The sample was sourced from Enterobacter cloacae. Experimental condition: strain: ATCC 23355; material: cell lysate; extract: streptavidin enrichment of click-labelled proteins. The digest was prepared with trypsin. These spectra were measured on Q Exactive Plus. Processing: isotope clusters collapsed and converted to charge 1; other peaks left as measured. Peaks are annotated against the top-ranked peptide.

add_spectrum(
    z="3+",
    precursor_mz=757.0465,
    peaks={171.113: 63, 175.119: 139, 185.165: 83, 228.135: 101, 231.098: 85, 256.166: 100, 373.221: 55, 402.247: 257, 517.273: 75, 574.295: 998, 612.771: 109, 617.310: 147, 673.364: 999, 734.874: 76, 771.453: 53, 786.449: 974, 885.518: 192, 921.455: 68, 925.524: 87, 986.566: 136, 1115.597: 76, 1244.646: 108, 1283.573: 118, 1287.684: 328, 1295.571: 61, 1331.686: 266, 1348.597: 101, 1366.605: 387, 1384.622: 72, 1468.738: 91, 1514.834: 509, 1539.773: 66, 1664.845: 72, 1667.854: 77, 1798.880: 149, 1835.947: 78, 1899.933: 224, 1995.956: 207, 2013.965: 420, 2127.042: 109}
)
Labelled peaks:
- y1, 175.119
- internal LN, 228.135
- internal ET, 231.098
- b3, 256.166
- y3, 402.247
- y4, 517.273
- y5, 574.295
- y6, 673.364
- y13^2+, 734.874
- y7, 786.449
- y8, 885.518
- y9, 986.566
- y10, 1115.597
- y11, 1244.646
- b12, 1283.573
- y12, 1331.686
- b13-18, 1366.605
- b13, 1384.622
- y13, 1468.738
- y14, 1539.773
- y15, 1667.854
- y16, 1798.880
- y17, 1899.933
- y18-18, 1995.956
- y18, 2013.965
- y19, 2127.042
Ranking:
#1 AALNTMQAHSEETVIVGDNLR (prob. 99%)
Error: +0.4 ppm; Share of listed intensity explained: 78%; Bond coverage: 18 of 20; Taxon: Enterobacter cloacae